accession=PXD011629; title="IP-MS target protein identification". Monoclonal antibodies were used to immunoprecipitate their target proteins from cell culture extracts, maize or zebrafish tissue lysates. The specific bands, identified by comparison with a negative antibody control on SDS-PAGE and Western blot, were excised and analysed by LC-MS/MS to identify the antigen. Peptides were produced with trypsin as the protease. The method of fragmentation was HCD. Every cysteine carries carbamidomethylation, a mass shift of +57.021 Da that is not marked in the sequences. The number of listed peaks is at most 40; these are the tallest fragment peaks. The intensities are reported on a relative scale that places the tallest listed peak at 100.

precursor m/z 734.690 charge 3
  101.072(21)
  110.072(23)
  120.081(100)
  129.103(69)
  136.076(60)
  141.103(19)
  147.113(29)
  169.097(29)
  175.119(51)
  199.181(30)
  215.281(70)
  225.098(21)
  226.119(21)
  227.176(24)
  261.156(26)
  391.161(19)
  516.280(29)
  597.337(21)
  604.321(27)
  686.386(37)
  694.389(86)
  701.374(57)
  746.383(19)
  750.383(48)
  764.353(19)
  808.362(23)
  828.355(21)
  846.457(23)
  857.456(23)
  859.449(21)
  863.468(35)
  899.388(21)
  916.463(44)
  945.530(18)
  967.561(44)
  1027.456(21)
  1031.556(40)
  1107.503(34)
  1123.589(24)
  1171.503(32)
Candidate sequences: {"RSQM[Oxidation]TTSFTDPAISM[Oxidation]DLLR": "90%"}
Elemental formula: C91H152N26O33S2; Theoretical neutral mass: 2201.0457 Da; Intensity explained: 36%; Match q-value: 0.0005; Neutral mass: 2201.048 Da; Order not shown by the fragments: R1-S7, F8-D10, P11-A12, S14-L18
Peak labels:
  101.072(21) [imm(Q)]
  110.072(23) [?]
  120.081(100) [imm(F)]
  129.103(69) [?]
  136.076(60) [?]
  141.103(19) [?]
  147.113(29) [?]
  169.097(29) [?]
  175.119(51) [y1]
  199.181(30) [?]
  215.281(70) [?]
  225.098(21) [?]
  226.119(21) [?]
  227.176(24) [?]
  261.156(26) [?]
  391.161(19) [?]
  516.280(29) [y9^2]
  597.337(21) [?]
  604.321(27) [?]
  686.386(37) [y6-64]
  694.389(86) [?]
  701.374(57) [?]
  746.383(19) [?]
  750.383(48) [y6]
  764.353(19) [?]
  808.362(23) [b7]
  828.355(21) [?]
  846.457(23) [?]
  857.456(23) [?]
  859.449(21) [?]
  863.468(35) [y7]
  899.388(21) [?]
  916.463(44) [?]
  945.530(18) [?]
  967.561(44) [y9-64]
  1027.456(21) [?]
  1031.556(40) [y9]
  1107.503(34) [b10-64]
  1123.589(24) [?]
  1171.503(32) [b10]